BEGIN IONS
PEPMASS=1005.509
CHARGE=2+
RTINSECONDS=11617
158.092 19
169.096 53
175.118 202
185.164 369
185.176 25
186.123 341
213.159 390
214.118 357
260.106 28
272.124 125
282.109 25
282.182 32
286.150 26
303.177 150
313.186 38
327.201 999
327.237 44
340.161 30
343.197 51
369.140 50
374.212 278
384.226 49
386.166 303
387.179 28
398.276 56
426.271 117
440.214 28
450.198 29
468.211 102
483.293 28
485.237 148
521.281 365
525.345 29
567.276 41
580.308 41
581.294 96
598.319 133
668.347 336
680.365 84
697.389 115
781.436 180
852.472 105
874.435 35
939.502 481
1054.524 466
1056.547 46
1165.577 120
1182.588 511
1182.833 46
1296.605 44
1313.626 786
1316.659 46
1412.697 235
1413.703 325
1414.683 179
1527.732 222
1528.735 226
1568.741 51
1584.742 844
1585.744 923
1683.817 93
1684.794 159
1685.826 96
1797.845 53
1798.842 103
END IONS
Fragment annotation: y1 at 175.118, y2 at 303.177, y3 at 374.212, y4 at 521.281, y5 at 668.347, y6 at 781.436, y7 at 852.472, y8 at 939.502, y9 at 1054.524, y10 at 1182.588, y11 at 1313.626, y12 at 1412.697, y13 at 1527.732, y14 at 1584.742, y15 at 1683.817, y16 at 1797.845, b2 at 213.159, b3 at 327.201, b4 at 426.271, b5 at 483.293, b6 at 598.319, b7 at 697.389, y1-NH3 at 158.092, y2-NH3 at 286.150, y10-NH3 at 1165.577, y11-NH3 at 1296.605, b6-H2O at 580.308, b6-NH3 at 581.294, b7-NH3 at 680.365, a2 at 185.164, a4 at 398.276, int VN-CO at 186.123, int VN at 214.118, int MQ at 260.106, int VGD at 272.124, int VNV at 313.186, int NVGD at 386.166, y12+i at 1413.703, y13+i at 1528.735, y14+i at 1585.744, y16+i at 1798.842
Peptide: IVNVGDVMQDSALFFAQR - 99%
Molecular formula: C89H140N24O27S | Calculated mass: 2009.0040 Da | Intensity explained: 88% | Source protein: UDP-2,3-diacetamido-2,3-dideoxy-D-glucuronate 2-epimerase (wbpI, G3XD61) | Species: Pseudomonas aeruginosa

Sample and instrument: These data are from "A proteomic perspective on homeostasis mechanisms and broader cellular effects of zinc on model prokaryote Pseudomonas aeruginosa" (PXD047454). Sample from Pseudomonas aeruginosa PAO1. Sample details: material: cells; medium: M9 minimal medium; time: 16 h (mid-log phase). Digestion: trypsin. MS/MS acquired on Q Exactive.